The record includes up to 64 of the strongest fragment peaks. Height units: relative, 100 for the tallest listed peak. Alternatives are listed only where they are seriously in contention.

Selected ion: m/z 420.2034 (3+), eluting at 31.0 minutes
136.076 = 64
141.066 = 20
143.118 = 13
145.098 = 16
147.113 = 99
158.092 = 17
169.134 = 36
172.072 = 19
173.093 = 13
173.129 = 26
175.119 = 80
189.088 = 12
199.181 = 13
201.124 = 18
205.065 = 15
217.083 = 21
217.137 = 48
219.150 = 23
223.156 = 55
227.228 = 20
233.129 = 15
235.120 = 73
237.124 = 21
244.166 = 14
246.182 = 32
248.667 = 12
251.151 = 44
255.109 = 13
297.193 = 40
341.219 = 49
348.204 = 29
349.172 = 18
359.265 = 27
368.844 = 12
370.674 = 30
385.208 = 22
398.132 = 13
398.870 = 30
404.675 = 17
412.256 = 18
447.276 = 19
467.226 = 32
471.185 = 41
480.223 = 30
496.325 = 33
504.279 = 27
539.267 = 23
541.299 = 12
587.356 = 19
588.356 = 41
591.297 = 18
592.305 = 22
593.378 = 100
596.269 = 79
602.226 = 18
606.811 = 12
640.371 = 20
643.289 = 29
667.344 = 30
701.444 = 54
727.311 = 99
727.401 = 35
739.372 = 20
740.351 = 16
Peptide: M[Oxidation]GNSEMPHIVK
Estimated confidence: more likely than not
Other possibilities: MGNSEM[Oxidation]PHIVK - less likely
Fragment assignments (first sequence): 593.378 = y5; 147.113 = y1; 471.185 = b5-CH4SO; 297.193 = y5²⁺; 496.325 = y4; 246.182 = y2; 398.870 = precursor-CH4SO³⁺; 359.265 = y3; 141.066 = b2-CH4SO; 602.226 = b6-CH4SO; 205.065 = b2; 255.109 = b3-CH4SO; 248.667 = y4²⁺

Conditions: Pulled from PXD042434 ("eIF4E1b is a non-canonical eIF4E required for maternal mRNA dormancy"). The sample originates from Danio rerio. Cleavage enzyme: trypsin. The method of fragmentation was HCD.